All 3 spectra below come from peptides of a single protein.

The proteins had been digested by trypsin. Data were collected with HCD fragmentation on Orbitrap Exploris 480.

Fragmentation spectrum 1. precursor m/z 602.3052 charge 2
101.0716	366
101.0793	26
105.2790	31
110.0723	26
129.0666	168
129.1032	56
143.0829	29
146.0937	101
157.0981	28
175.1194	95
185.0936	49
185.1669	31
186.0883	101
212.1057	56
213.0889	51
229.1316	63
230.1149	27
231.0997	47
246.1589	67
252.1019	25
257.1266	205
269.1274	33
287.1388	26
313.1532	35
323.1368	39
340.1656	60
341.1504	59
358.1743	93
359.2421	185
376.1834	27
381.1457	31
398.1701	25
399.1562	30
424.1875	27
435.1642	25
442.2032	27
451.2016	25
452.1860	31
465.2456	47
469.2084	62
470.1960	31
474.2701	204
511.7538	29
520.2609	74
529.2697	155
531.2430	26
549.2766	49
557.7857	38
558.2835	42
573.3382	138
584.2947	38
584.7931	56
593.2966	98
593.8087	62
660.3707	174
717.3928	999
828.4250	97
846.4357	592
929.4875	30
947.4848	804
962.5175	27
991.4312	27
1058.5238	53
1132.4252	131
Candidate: AGQTEGSVDLAR (99%)
Matched peaks:
101.0716	366 (a2)
101.0793	26 (n/a)
105.2790	31 (n/a)
110.0723	26 (n/a)
129.0666	168 (b2)
129.1032	56 (n/a)
143.0829	29 (n/a)
146.0937	101 (n/a)
157.0981	28 (n/a)
175.1194	95 (y1)
185.0936	49 (n/a)
185.1669	31 (n/a)
186.0883	101 (int GQ)
212.1057	56 (int QT-H2O)
213.0889	51 (int TE-H2O)
229.1316	63 (a3)
230.1149	27 (int QT)
231.0997	47 (int TE)
246.1589	67 (y2)
252.1019	25 (n/a)
257.1266	205 (b3)
269.1274	33 (int GQT-H2O)
287.1388	26 (int GQT)
313.1532	35 (n/a)
323.1368	39 (n/a)
340.1656	60 (b4-H2O)
341.1504	59 (b4-NH3)
358.1743	93 (b4)
359.2421	185 (y3)
376.1834	27 (n/a)
381.1457	31 (n/a)
398.1701	25 (n/a)
399.1562	30 (n/a)
424.1875	27 (n/a)
435.1642	25 (n/a)
442.2032	27 (n/a)
451.2016	25 (n/a)
452.1860	31 (n/a)
465.2456	47 (y9-H2O²⁺)
469.2084	62 (b5-H2O)
470.1960	31 (b5-NH3)
474.2701	204 (y4)
511.7538	29 (n/a)
520.2609	74 (n/a)
529.2697	155 (y10-H2O²⁺)
531.2430	26 (n/a)
549.2766	49 (n/a)
557.7857	38 (y11-H2O²⁺)
558.2835	42 (y11-H2O²⁺ 13C)
573.3382	138 (y5)
584.2947	38 (n/a)
584.7931	56 (n/a)
593.2966	98 (prec-H2O²⁺)
593.8087	62 (n/a)
660.3707	174 (y6)
717.3928	999 (y7)
828.4250	97 (y8-H2O)
846.4357	592 (y8)
929.4875	30 (n/a)
947.4848	804 (y9)
962.5175	27 (n/a)
991.4312	27 (n/a)
1058.5238	53 (y10-NH3)
1132.4252	131 (n/a)

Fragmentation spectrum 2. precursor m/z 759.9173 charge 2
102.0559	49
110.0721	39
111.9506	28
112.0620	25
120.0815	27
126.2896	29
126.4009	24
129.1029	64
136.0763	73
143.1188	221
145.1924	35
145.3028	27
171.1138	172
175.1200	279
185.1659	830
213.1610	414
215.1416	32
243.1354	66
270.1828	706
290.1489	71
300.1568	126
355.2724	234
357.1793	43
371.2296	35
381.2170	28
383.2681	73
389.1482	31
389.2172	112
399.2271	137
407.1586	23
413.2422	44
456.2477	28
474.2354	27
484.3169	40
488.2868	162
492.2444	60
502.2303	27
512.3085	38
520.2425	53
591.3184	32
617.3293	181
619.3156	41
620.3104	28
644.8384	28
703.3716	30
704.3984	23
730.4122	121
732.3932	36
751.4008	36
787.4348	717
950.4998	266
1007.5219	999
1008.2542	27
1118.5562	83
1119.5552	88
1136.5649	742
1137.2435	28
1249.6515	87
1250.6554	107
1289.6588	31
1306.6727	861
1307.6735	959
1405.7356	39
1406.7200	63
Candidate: IVGLEGYGLEVVDR (99%)
Matched peaks:
102.0559	49 (imm(E))
110.0721	39 (n/a)
111.9506	28 (n/a)
112.0620	25 (n/a)
120.0815	27 (n/a)
126.2896	29 (n/a)
126.4009	24 (n/a)
129.1029	64 (n/a)
136.0763	73 (imm(Y))
143.1188	221 (int GL-CO)
145.1924	35 (n/a)
145.3028	27 (n/a)
171.1138	172 (int GL)
175.1200	279 (y1)
185.1659	830 (a2)
213.1610	414 (b2)
215.1416	32 (int LE-CO)
243.1354	66 (int LE)
270.1828	706 (b3)
290.1489	71 (y2)
300.1568	126 (int GLE)
355.2724	234 (a4)
357.1793	43 (int GLEG)
371.2296	35 (n/a)
381.2170	28 (n/a)
383.2681	73 (b4)
389.1482	31 (n/a)
389.2172	112 (y3)
399.2271	137 (int VGLE)
407.1586	23 (int EGYG)
413.2422	44 (n/a)
456.2477	28 (n/a)
474.2354	27 (n/a)
484.3169	40 (a5)
488.2868	162 (y4)
492.2444	60 (n/a)
502.2303	27 (n/a)
512.3085	38 (b5)
520.2425	53 (n/a)
591.3184	32 (n/a)
617.3293	181 (y5)
619.3156	41 (n/a)
620.3104	28 (n/a)
644.8384	28 (y12-H2O²⁺)
703.3716	30 (y13²⁺)
704.3984	23 (a7)
730.4122	121 (y6)
732.3932	36 (b7)
751.4008	36 (prec-NH3²⁺)
787.4348	717 (y7)
950.4998	266 (y8)
1007.5219	999 (y9)
1008.2542	27 (n/a)
1118.5562	83 (y10-H2O)
1119.5552	88 (y10-H2O 13C)
1136.5649	742 (y10)
1137.2435	28 (n/a)
1249.6515	87 (y11)
1250.6554	107 (y11 13C)
1289.6588	31 (n/a)
1306.6727	861 (y12)
1307.6735	959 (y12 13C)
1405.7356	39 (y13)
1406.7200	63 (n/a)

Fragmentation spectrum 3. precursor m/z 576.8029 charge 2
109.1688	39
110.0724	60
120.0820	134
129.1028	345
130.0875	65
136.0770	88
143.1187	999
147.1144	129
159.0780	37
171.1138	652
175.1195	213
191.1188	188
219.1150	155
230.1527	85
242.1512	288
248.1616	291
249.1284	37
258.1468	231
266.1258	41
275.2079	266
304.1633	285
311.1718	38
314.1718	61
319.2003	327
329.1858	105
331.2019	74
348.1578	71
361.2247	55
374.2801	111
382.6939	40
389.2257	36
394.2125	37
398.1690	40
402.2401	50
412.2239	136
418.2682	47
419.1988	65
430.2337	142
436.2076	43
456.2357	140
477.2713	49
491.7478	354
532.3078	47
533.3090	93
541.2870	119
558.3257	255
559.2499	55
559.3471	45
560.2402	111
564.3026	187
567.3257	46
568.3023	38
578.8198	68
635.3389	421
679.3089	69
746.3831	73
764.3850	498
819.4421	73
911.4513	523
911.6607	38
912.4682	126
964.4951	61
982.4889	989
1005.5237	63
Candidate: AVAFEASSDKK (99%)
Matched peaks:
109.1688	39 (n/a)
110.0724	60 (n/a)
120.0820	134 (imm(F))
129.1028	345 (y1-H2O)
130.0875	65 (y1-NH3)
136.0770	88 (n/a)
143.1187	999 (a2)
147.1144	129 (y1)
159.0780	37 (int AS)
171.1138	652 (b2)
175.1195	213 (n/a)
191.1188	188 (int AF-CO)
219.1150	155 (int AF)
230.1527	85 (n/a)
242.1512	288 (b3)
248.1616	291 (n/a)
249.1284	37 (n/a)
258.1468	231 (n/a)
266.1258	41 (n/a)
275.2079	266 (y2)
304.1633	285 (n/a)
311.1718	38 (n/a)
314.1718	61 (n/a)
319.2003	327 (n/a)
329.1858	105 (n/a)
331.2019	74 (n/a)
348.1578	71 (int AFE)
361.2247	55 (a4)
374.2801	111 (n/a)
382.6939	40 (y7²⁺)
389.2257	36 (b4)
394.2125	37 (n/a)
398.1690	40 (n/a)
402.2401	50 (n/a)
412.2239	136 (n/a)
418.2682	47 (n/a)
419.1988	65 (n/a)
430.2337	142 (n/a)
436.2076	43 (n/a)
456.2357	140 (y8²⁺)
477.2713	49 (y4)
491.7478	354 (y9²⁺)
532.3078	47 (n/a)
533.3090	93 (n/a)
541.2870	119 (y10²⁺)
558.3257	255 (n/a)
559.2499	55 (n/a)
559.3471	45 (n/a)
560.2402	111 (n/a)
564.3026	187 (y5)
567.3257	46 (n/a)
568.3023	38 (n/a)
578.8198	68 (n/a)
635.3389	421 (y6)
679.3089	69 (n/a)
746.3831	73 (y7-H2O)
764.3850	498 (y7)
819.4421	73 (n/a)
911.4513	523 (y8)
911.6607	38 (n/a)
912.4682	126 (n/a)
964.4951	61 (y9-H2O)
982.4889	989 (y9)
1005.5237	63 (n/a)

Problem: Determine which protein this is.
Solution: Riboflavin biosynthesis protein RibBA (ribBA, A0A4P6HU99, Solidesulfovibrio carbinolicus).

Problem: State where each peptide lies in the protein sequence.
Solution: AGQTEGSVDLAR (141-152), AVAFEASSDKK (224-234), IVGLEGYGLEVVDR (359-372).

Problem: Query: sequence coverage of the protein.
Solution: Of 409 residues, they cover 37 (9%).